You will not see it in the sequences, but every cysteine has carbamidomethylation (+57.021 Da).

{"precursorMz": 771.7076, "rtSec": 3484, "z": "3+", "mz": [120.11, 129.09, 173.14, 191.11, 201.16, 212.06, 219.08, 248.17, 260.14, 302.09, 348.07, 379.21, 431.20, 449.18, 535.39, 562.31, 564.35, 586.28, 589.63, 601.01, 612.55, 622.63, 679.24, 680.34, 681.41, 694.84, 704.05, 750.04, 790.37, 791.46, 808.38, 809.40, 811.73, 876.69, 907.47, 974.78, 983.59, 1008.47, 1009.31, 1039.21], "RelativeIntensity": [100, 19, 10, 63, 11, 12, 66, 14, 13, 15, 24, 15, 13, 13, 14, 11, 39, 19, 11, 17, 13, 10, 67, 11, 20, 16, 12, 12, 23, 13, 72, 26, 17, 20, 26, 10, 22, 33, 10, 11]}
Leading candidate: FAETLEKVCVQTVEN(deam)GQMTK 0.98
Chemical formula: C98H161N25O35S2
Share of listed intensity explained: 82%
Backbone bonds with an ion: 12 of 19
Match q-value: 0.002
Order taken from the database: F1-A2, E6-V10, G16-Q17, T19-K20
Annotated peaks: 120.11 -> F immonium, 129.09 -> y1-H2O, 191.11 -> a2, 201.16 -> b2-H2O, 219.08 -> b2, 248.17 -> y2, 348.07 -> b3, 379.21 -> y3, 431.20 -> b4-H2O, 449.18 -> b4, 562.31 -> b5, 564.35 -> y5, 589.63 -> b10++, 622.63 -> y16+++, 679.24 -> y6, 680.34 -> y6 iso1, 694.84 -> b12-H2O++, 704.05 -> b12++, 790.37 -> y7-H2O, 791.46 -> y7-H2O iso1, 808.38 -> y7, 809.40 -> y7 iso1, 876.69 -> y15++, 907.47 -> y8, 983.59 -> y17++, 1008.47 -> y9, 1009.31 -> y9 iso1, 1039.21 -> y18-H2O++

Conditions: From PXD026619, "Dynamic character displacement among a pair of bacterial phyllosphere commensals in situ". Organisms in this study: Rhizobium sp. Leaf68 and Sphingomonas sp. Leaf257. Digested with trypsin. Note that the data were acquired on Orbitrap Fusion with HCD fragmentation. Fragment tolerance: 0.5 m/z.